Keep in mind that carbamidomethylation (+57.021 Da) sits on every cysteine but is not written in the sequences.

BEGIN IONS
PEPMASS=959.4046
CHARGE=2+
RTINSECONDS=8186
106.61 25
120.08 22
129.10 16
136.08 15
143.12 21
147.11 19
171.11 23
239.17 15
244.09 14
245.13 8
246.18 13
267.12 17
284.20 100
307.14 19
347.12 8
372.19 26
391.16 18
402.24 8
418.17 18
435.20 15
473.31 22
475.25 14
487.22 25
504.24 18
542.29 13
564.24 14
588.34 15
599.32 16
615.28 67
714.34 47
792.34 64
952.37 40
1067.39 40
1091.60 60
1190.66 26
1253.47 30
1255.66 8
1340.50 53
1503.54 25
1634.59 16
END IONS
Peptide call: GLIMYSWDCPMEQCK
Reliability: near certain
Precursor error: +0.9 ppm; Intensity explained: 48%; Bonds covered: 11 of 14; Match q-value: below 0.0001; Source protein: Lymphocyte function-associated antigen 3 (CD58, P19256); Precursor neutral mass: 1916.795 Da; Order not shown by the fragments: G1-L2, M4-Y5, P10-M11
Assignments: 129.10 y1-18, 136.08 immonium Y, 143.12 a2, 147.11 y1, 171.11 b2, 245.13 int. IM, 284.20 b3, 307.14 y2, 418.17 y3-17, 435.20 y3, 564.24 y4, 792.34 y6, 952.37 y7, 1067.39 y8, 1253.47 y9, 1340.50 y10

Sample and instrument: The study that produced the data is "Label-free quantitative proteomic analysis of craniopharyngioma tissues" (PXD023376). The sample analysed here came from Homo sapiens. Experimental condition: material: tumor tissue; clinical group: papillary craniopharyngioma. The digest was prepared with trypsin. For these measurements the instrument was Q Exactive Plus and fragmentation was done by HCD.